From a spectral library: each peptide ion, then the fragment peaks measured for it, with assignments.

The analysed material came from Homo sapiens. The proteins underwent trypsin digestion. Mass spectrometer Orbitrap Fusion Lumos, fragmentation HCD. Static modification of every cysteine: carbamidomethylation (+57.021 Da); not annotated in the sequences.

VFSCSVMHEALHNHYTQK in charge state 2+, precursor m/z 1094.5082
(168.065,9.7)
(178.253,17.4)
(204.087,23.5)
(219.149,23.6) [a2]
(247.144,18.4) [b2]
(252.109,13.7) [int HN]
(258.145,9.6) [y2-NH3]
(301.130,9.9) [int HY]
(317.092,9.6)
(366.140,24.0)
(376.220,27.1) [y3]
(416.161,11.6)
(539.283,22.9) [y4]
(676.343,20.7) [y5]
(790.386,22.9) [y6]
(825.369,11.1) [b14(2+)]
(907.402,10.8)
(927.444,26.4) [y7]
(948.413,26.2) [b8]
(971.439,21.0) [y16(2+)]
(1021.455,17.1) [b17(2+)]
(1021.956,23.3) [b17(2+) 13C]
(1030.462,15.2)
(1030.961,22.2)
(1040.524,16.4) [y8]
(1076.994,10.0)
(1077.460,32.9) [b9]
(1085.502,50.3) [precursor-H2O(2+)]
(1086.000,100.0) [precursor-NH3(2+)]
(1111.564,25.1) [y9]
(1148.488,32.8) [b10]
(1240.608,21.2) [y10]
(1261.571,31.1) [b11]
(1377.663,35.0) [y11]
(1398.631,16.7) [b12]
(1458.629,13.3)
(1508.708,26.9) [y12]
(1512.674,16.6) [b13]
(1649.731,12.6) [b14]
(1813.798,11.9)
Posterior probability: 99%